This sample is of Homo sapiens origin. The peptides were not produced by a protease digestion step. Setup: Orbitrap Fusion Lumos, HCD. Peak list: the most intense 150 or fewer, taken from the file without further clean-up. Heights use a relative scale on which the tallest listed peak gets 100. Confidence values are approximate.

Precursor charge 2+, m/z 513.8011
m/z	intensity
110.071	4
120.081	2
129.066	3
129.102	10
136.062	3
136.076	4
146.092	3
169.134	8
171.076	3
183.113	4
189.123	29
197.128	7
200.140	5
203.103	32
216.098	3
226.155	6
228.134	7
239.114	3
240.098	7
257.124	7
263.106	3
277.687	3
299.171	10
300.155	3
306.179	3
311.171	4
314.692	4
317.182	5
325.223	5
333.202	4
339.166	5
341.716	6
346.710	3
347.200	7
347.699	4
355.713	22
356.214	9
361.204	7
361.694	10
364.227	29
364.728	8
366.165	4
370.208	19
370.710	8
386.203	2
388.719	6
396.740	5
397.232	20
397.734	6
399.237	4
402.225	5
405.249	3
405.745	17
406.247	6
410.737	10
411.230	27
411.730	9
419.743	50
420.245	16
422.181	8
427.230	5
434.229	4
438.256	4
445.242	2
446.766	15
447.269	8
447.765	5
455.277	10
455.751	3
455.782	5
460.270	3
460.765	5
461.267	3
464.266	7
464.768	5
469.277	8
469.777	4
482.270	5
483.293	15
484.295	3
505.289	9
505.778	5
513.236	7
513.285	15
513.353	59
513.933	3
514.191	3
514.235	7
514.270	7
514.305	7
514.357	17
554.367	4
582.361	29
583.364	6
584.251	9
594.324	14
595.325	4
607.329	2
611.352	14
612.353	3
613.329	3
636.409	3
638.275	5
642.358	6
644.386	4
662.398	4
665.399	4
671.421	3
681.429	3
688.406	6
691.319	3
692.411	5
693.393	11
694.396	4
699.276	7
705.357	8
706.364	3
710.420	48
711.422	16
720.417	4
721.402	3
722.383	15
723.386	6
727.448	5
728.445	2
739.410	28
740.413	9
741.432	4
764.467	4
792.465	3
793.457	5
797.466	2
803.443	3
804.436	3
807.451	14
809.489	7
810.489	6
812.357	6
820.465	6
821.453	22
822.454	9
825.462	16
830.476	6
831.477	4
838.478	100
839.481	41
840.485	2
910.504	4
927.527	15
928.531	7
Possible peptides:
1. VPKSAVQQVA (confident)
Modified residues: none; Molecular formula: C45H79N13O14; Intensity explained: 50%; Cleavages seen: 8 of 9; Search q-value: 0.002; Source protein: Zinc finger and BTB domain-containing protein 11 (ZBTB11, O95625); Residues: 534-543; Organism: Homo sapiens; Precursor neutral mass: 1025.588 Da; Order taken from the database: S4-A5
Marked peaks: 189.123 is y2 +VA, 317.182 is y3 +Q, 445.242 is y4 +Q, 830.476 is y8, 927.527 is y9 +P, 464.266 is y9++, 197.128 is b2 +VP, 325.223 is b3 +K, 483.293 is b5 +SA, 582.361 is b6 +V, 710.420 is b7 +Q, 355.713 is b7++, 838.478 is b8 +Q, 419.743 is b8++, 469.277 is b9++ +V, 299.171 is y3-H2O, 300.155 is y3-NH3, 427.230 is y4-H2O, 910.504 is y9-NH3, 455.751 is y9-NH3++, 692.411 is b7-H2O, 693.393 is b7-NH3, 346.710 is b7-H2O++, 347.200 is b7-NH3++, 820.465 is b8-H2O, 821.453 is b8-NH3, 410.737 is b8-H2O++, 411.230 is b8-NH3++, 460.270 is b9-H2O++, 460.765 is b9-NH3++, 169.134 is a2, 554.367 is a6, 810.489 is a8, 505.289 is p-NH3++, 200.140 is internal-VQ-CO, 226.155 is internal-PK, 228.134 is internal-VQ, 257.124 is internal-QQ, 386.203 is internal-SAVQ, 611.352 is internal-PKSAVQ, 347.699 is b7-NH3++ 13C, 356.214 is b7++ 13C, 411.730 is b8-NH3++ 13C, 420.245 is b8++ 13C, 461.267 is b9-NH3++ 13C, 464.768 is y9++ 13C, 469.777 is b9++ 13C, 484.295 is b5 13C, 583.364 is b6 13C, 612.353 is internal-PKSAVQ 13C, 694.396 is b7-NH3 13C, 711.422 is b7 13C, 822.454 is b8-NH3 13C, 831.477 is y8 13C, 839.481 is b8 13C, 840.485 is b8 13C2, 928.531 is y9 13C